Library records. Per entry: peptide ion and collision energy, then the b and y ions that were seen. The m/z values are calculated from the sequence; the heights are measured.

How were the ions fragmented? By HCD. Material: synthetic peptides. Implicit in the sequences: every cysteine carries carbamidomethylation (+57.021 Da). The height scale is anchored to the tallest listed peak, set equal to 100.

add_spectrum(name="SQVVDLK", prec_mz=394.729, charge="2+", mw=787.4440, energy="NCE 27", m_z=[573.3607,216.0979,260.1969,474.2922,375.2238,147.1128,315.1663,701.4192,529.2617,237.6497], relInt=[100,74,69,32,25,21,13,2,1,1], assignment=["y5+","b2+","y2+","y4+","y3+","y1+","b3+","y6+","b5+","y4++"])

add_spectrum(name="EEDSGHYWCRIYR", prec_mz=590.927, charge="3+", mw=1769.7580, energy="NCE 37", m_z=[558.7740,699.3302,175.1190,756.8437,655.8142,627.3035,477.2423,821.3650,451.2664,338.1823,384.2027], relInt=[100,93,71,71,45,42,39,20,18,10,9], assignment=["y7++","y10++","y1+","y11++","y9++","y8++","y6++","y12++","y3+","y2+","y5++"])

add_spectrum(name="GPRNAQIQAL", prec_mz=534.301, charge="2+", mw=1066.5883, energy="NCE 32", m_z=[624.3212,737.4053,865.4639,132.1019,203.1390,312.6642,369.2063,496.2627,433.2356,468.7541,936.5010,425.2256,331.1976,311.1826,155.0815,248.6350,444.2816,913.5214], relInt=[100,59,41,28,27,21,19,10,9,9,8,6,5,3,2,2,1,1], assignment=["b6+","b7+","b8+","y1+","y2+","b6++","b7++","b5+","b8++","b9++","b9+","b4+","y3+","b3+","b2+","b5++","y4+","y8+"])

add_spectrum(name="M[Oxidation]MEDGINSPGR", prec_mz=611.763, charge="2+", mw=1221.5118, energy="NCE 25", m_z=[944.4432,815.4006,530.2681,279.0832,329.1932,700.3737,408.1258,416.2252,523.1527,693.2582,1075.4836,894.3332,538.2455,643.3522,807.3011,175.1190,580.1741], relInt=[100,77,72,63,52,43,41,40,21,19,18,17,15,11,9,8,7], assignment=["y9+","y8+","y5+","b2+","y3+","y7+","b3+","y4+","b4+","b6+","y10+","b8+","y10++","y6+","b7+","y1+","b5+"])

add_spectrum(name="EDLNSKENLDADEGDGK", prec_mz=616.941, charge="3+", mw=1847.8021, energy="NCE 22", m_z=[806.3163,691.2893,746.3315,620.2522,689.3101,802.8735,245.0768,505.2253,579.7673,403.6618,376.1827,460.2038,645.7941,346.1483,204.1343,522.2538,919.4003,860.3870,358.1609,930.4163,687.3308,737.3206,615.2858,517.2253,472.2038,672.7993,465.7118,823.3448,310.6297,1043.5004,1033.4432,559.2358,581.7466,147.1128], relInt=[100,70,56,54,44,39,20,19,16,15,14,13,13,11,10,9,7,7,7,6,6,5,5,4,4,3,3,3,3,2,1,1,1,1], assignment=["y8+","y7+","y14++","y6+","y13++","y15++","b2+","y5+","b10++","y8++","y4+","y9++","y12++","y7++","y2+","b9++","y9+","y16++","b3+","b8+","b6+","b13++","b11++","y10++","b4+","b12++","b8++","b15++","y6++","b9+","y10+","b5+","y11++","y1+"])

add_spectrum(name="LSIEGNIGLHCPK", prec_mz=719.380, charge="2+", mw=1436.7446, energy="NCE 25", m_z=[711.3607,619.3215,995.5091,662.8375,1124.5518,562.7795,404.1962,1194.5936,244.1656,541.2551,1034.5629,147.1128,443.2500,201.1234], relInt=[100,55,53,52,39,38,34,17,16,15,10,10,10,8], assignment=["y6+","y11++","y9+","y12++","y10+","y10++","y3+","b11+","y2+","y4+","b10+","y1+","b4+","b2+"])